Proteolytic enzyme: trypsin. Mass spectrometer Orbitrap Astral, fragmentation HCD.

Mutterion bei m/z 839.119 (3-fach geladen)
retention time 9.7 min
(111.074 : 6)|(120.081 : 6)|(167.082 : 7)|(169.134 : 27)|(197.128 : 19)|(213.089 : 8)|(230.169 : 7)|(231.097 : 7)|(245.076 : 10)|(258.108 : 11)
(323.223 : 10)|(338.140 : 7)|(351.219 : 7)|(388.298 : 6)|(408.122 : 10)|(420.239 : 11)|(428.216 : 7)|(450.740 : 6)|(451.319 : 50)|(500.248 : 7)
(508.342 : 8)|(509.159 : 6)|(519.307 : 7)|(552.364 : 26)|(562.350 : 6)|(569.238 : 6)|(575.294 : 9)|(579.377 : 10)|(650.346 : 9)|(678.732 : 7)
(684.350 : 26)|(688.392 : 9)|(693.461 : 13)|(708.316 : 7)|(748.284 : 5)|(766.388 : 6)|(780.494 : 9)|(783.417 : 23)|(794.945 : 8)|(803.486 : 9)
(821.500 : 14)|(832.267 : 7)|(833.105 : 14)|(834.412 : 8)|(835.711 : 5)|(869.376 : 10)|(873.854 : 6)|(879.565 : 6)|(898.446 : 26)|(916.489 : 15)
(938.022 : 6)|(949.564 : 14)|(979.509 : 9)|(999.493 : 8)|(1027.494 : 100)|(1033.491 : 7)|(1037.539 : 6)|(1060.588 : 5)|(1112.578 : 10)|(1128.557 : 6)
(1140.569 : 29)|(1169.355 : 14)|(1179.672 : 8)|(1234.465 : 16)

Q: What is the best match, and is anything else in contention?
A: [TMTpro]-SYEVDELPVTEQELQK[TMTpro], probability 99%

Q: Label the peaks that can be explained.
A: int. PV-28 = 169.13; int. PV = 197.13; int. TE = 231.10; int. DE = 245.08; int. EQ = 258.11; y1 = 451.32; y2-17 = 562.35; y2 = 579.38; b3 = 684.35; y9^2 = 688.39; b4 = 783.42; y4-18 = 803.49; y4 = 821.50; parent-18^3 = 833.11; b5 = 898.45; y13^2 = 916.49; y5 = 949.56; a6 = 999.49; b6 = 1027.49; y6-18 = 1060.59; a7 = 1112.58; b7 = 1140.57; y7 = 1179.67

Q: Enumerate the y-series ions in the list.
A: y1, y2, y4, y5, y7, y9 and y13.